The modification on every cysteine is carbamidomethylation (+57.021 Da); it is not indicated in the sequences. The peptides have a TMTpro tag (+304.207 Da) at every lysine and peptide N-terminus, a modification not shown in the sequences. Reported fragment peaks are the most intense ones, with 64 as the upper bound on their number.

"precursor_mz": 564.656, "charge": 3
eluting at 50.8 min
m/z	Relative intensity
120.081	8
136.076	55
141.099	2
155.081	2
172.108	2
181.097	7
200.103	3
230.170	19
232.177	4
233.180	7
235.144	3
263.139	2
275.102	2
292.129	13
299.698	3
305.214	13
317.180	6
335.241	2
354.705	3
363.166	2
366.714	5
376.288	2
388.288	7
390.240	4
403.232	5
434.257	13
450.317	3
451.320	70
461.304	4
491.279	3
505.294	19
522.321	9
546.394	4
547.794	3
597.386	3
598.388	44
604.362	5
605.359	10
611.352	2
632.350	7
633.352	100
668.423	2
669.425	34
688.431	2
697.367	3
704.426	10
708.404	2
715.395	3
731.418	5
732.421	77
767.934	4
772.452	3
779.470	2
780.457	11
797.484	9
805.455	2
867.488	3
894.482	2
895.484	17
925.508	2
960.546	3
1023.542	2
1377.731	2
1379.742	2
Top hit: EAQVYQAFK
Estimated probability: 0.99
Molecular formula: C66[13C]14H124N14[15N]4O21
Calculated monoisotopic mass: 1690.9540 Da
Bond coverage: 8 of 8
Protein match: Succinate--CoA ligase [GDP-forming] subunit beta, mitochondrial (SUCLG2, Q96I99)
Location: 339-347
Precursor neutral mass: 1690.946 Da
Order taken from the database: none
Ion assignments: 633.352 is b3; 732.421 is b4; 451.320 is y1; 136.076 is imm. Y; 598.388 is y2; 669.425 is y3; 505.294 is b2; 895.484 is b5; 305.214 is cleaved tag; 292.129 is YQ internal; 434.257 is b1; 780.457 is y4-NH3; 605.359 is a3; 704.426 is a4; 797.484 is y4; 120.081 is imm. F; 960.546 is y5; 235.144 is VY-CO internal; 867.488 is a5; 715.395 is b4-NH3; 200.103 is AQ internal; 299.698 is y2^2; 779.470 is y4-H2O; 363.166 is YQA internal; 263.139 is VY internal; 1023.542 is b6; 172.108 is AQ-CO internal

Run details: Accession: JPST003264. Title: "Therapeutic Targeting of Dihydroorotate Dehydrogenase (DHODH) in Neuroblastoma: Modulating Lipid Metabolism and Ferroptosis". The sample material stems from Homo sapiens. Experimental condition: strain: SK-N-BE(2)C; material: cells; medium: DMEM with 10% fetal bovine serum; mixed conditions: Regorafenib vs DMSO vehicle, DHODH shRNA knockdown vs LacZ control; fraction: fraction 7. Protein digestion was performed with trypsin. The mass spectrometer used was Orbitrap Fusion Lumos, with HCD as the fragmentation method.